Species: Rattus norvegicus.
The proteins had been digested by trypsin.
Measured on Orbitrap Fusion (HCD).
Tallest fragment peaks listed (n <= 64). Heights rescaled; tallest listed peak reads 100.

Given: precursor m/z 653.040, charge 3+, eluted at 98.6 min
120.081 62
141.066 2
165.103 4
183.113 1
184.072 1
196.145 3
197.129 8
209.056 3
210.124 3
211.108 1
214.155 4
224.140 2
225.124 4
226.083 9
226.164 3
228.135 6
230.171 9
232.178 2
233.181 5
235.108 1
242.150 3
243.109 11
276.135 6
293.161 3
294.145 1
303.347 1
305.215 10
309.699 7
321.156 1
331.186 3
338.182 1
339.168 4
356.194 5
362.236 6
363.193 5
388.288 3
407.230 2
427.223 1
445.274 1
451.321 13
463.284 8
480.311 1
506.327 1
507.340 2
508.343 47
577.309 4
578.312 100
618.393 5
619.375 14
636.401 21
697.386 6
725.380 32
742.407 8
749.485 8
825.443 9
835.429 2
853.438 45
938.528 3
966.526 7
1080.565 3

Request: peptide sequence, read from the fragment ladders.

The precursor is at m/z 653.040, its charge is 3+, and its neutral mass is 1956.098 Da.

y ions in order from the C-terminus, measured from water plus a proton (19.018):
y1 451.321: +432.303 = K(+304.21)
y2 508.343: +57.022 = G
y3 636.401: +128.058 = Q
y4 749.485: +113.084 = L/I
The gap from the last y ion to the whole peptide (MH+) is 1207.62, which corresponds to residues left unassigned

b series from the N-terminal end, starting value H+ (1.007):
b1 362.236: +361.229 = G with the terminal +304.21
b2 463.284: +101.048 = T
b3 578.312: +115.028 = D
b4 725.380: +147.068 = F
b5 853.438: +128.058 = Q
b6 966.526: +113.088 = L/I
b7 1080.565: +114.039 = N

Given the precursor mass, the b ion at 1080.565 and the y ion at 749.485 break bonds that are 128.06 apart: Q

We match the spectrum to [+304.2071]-GTDFQLNQLQGK[+304.2071], calculated mass 1956.093 Da. Caveat: nothing in these steps tells L from I.

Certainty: 0.99
Identified fragments:
imm F: 120.081
QL-28 internal: 214.155
y1^2+: 226.164
LN internal: 228.135
QL internal: 242.150
NQ internal: 243.109
FQ internal: 276.135
whole tag: 305.215
QLN internal: 356.194
b1: 362.236
b2-18: 445.274
y1: 451.321
b2: 463.284
y2: 508.343
b3: 578.312
y3-18: 618.393
y3-17: 619.375
y3: 636.401
a4: 697.386
b4: 725.380
y4: 749.485
a5: 825.443
b5-18: 835.429
b5: 853.438
a6: 938.528
b6: 966.526
b7: 1080.565